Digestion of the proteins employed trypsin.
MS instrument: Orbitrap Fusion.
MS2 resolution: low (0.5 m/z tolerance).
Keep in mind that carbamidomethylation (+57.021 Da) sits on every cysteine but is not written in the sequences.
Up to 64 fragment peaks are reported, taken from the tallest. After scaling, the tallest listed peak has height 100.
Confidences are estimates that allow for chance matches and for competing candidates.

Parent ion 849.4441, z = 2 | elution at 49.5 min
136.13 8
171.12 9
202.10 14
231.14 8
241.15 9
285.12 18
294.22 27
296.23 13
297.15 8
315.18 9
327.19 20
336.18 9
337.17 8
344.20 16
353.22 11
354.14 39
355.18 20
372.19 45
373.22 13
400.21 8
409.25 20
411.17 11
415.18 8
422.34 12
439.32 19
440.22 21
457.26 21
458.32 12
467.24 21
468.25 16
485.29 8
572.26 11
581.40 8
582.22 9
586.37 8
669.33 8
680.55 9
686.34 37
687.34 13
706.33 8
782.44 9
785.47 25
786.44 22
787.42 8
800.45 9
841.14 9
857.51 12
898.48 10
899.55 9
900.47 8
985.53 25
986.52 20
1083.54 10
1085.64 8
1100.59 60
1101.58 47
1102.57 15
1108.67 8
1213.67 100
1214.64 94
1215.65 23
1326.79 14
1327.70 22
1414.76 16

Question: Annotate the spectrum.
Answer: 136.13: imm(Y) | 171.12: b2 | 285.12: b3 | 294.22: y2 | 344.20: a4 | 354.14: b4-H2O | 372.19: b4 | 373.22: b4 iso1 | 409.25: y3 | 457.26: a5 | 467.24: b5-H2O | 485.29: b5 | 572.26: y4 | 581.40: b6-NH3 | 669.33: y5-NH3 | 686.34: y5 | 687.34: y5 iso1 | 782.44: b8-H2O | 785.47: y6 | 800.45: b8 | 898.48: y7 | 985.53: y8 | 986.52: y8 iso1 | 1083.54: y9-NH3 | 1100.59: y9 | 1101.58: y9 iso1 | 1108.67: b11-H2O | 1213.67: y10 | 1214.64: y10 iso1 | 1326.79: y11

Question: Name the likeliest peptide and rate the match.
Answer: {"IGNSILDSLVNYDFK": "99%"}

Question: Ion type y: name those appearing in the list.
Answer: y2, y3, y4, y5, y6, y7, y8, y9, y10 and y11.

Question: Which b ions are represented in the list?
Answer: b2, b3, b4, b5 and b8.

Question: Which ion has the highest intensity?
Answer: The signal at m/z 1213.67 is annotated y10: the last 10 residues (LDSLVNYDFK), charge 1+.

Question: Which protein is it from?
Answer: 3-hydroxypropionate--CoA ligase [ADP-forming] (Nmar_1309, A9A2G6), residues 270 to 284.